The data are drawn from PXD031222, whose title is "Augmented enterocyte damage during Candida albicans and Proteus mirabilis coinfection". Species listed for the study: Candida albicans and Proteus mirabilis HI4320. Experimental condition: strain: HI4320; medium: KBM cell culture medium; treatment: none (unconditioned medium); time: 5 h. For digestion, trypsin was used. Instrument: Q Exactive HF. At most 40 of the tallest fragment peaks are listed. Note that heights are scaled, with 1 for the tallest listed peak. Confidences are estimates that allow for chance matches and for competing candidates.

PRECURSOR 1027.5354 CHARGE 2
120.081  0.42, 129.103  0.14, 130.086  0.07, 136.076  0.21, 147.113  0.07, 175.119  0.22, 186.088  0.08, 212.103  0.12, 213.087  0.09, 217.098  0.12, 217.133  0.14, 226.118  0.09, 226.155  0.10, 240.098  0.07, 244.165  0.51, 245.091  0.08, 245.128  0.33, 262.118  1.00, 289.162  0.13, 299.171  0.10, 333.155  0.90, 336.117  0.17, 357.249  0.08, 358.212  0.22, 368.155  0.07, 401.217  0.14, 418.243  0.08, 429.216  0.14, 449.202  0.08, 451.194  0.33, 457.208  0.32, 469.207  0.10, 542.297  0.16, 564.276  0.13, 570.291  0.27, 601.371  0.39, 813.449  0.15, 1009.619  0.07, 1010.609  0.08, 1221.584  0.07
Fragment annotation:
y1 +K 147.113
y2 +P 244.165
y3 +I 357.249
y5 +PF 601.371
y7 +PD 813.449
b2 +FN 262.118
b3 +A 333.155
y1-H2O 129.103
y1-NH3 130.086
y2-H2O 226.155
b2-NH3 245.091
b4-NH3 429.216
int NA 186.088
int PD 213.087
int PF-CO 217.133
int PF 245.128
int NAI 299.171
int YGD 336.117
int PFI 358.212
int IYGD 449.202
int PDPF 457.208
int PDPFI 570.291
immonium F 120.081
immonium Y 136.076
What it could be: {"FNAIYGDIFTVPDPFIPK": 0.90}
Modified residues: none
Formula: C101H144N20O26
Calculated mass: 2053.0561 Da
Error: +0.1 ppm
Share of listed intensity explained: 75%
Backbone bonds with an ion: 7 of 17
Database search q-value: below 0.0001
Organism: Proteus mirabilis
Neutral mass: 2053.056 Da
Order taken from the database: F1-N2, I4-V11, P12-D13, P14-F15